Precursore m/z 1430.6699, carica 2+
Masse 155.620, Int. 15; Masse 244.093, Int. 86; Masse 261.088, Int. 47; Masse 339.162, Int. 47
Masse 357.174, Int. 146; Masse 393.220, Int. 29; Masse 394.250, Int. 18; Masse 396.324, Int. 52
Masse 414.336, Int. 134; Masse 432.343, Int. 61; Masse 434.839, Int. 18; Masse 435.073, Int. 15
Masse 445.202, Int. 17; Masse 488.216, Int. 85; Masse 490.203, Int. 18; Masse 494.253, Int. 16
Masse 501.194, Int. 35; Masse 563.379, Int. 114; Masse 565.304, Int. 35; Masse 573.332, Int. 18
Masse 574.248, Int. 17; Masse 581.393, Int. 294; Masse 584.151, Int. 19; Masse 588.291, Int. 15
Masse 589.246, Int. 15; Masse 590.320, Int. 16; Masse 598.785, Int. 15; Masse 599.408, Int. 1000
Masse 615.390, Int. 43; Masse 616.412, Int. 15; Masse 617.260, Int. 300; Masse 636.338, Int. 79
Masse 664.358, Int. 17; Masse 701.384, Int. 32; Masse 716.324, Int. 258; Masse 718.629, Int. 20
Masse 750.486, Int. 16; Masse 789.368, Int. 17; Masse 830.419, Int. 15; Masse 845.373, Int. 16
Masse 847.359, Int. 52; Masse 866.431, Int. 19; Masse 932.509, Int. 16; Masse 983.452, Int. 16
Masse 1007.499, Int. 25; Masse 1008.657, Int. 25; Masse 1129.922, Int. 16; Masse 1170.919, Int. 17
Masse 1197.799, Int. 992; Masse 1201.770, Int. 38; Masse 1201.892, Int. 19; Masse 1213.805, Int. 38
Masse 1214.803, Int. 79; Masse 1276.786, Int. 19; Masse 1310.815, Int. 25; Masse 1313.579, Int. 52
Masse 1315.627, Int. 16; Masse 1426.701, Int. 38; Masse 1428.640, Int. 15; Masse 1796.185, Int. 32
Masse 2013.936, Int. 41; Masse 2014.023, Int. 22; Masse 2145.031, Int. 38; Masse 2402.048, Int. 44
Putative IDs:
1) (+43.01)-EALMEVMPYVDILFGNETEAATFAR (prob. 40%)
Observed mass: 2859.325 Da
Annotated peaks: 617.26 is b5, 716.32 is b6, 357.17 is b3, 244.09 is b2, 488.22 is b4, 636.34 is y6, 847.36 is b7, 339.16 is b3-H2O, 1426.70 is y13, 2145.03 is y19, 565.30 is y5, 701.38 is int PYVDIL, 393.22 is y3, 1007.50 is y18²⁺, 2014.02 is y18, 866.43 is y8

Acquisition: Derived from Rattus norvegicus. The sample: strain: Sprague-Dawley; material: liver tissue. Enzymatic digestion was performed using trypsin. The peptides were measured on impact II.